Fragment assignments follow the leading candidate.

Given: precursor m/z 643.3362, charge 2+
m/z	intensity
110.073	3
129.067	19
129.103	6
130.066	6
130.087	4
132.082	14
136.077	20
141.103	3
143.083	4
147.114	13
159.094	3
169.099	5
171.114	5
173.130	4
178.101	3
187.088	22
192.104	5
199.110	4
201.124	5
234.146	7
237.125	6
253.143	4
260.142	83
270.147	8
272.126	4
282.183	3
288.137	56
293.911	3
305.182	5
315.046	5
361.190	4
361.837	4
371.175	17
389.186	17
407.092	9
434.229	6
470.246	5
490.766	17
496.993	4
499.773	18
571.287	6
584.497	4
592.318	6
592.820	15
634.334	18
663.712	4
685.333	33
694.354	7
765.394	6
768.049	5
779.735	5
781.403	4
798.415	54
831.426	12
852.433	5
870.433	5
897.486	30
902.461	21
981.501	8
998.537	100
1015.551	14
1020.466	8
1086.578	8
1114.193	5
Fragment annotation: 147.114 = y1 +K; 234.146 = y2 +S; 305.182 = y3 +A; 434.229 = y4 +E; 571.287 = y5 +H; 685.333 = y6 +N; 798.415 = y7 +I; 897.486 = y8 +V; 998.537 = y9 +T; 499.773 = y9(2+); 592.820 = y10(2+) +W; 288.137 = b2 +TW; 389.186 = b3 +T; 852.433 = b7; 129.103 = y1-H2O; 130.087 = y1-NH3; 981.501 = y9-NH3; 490.766 = y9-H2O(2+); 371.175 = b3-H2O; 470.246 = b4-H2O; 260.142 = a2; 361.190 = a3; 634.334 = precursor-H2O(2+); 173.130 = int(TV-CO); 201.124 = int(TV); 110.073 = imm. H; 159.094 = imm. W
Proposed peptides:
  TWTVINHEASK (0.99)
Mods: none
Formula: C57H88N16O18
Calculated mass: 1284.6463 Da
Precursor mass error: +9.0 ppm
Bonds covered: 10 of 10
Protein: Retinoic acid early transcript 1E (RAET1E, Q8TD07)
Residues: 156-166

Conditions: The sample under study is from Homo sapiens. How were the ions fragmented? By HCD.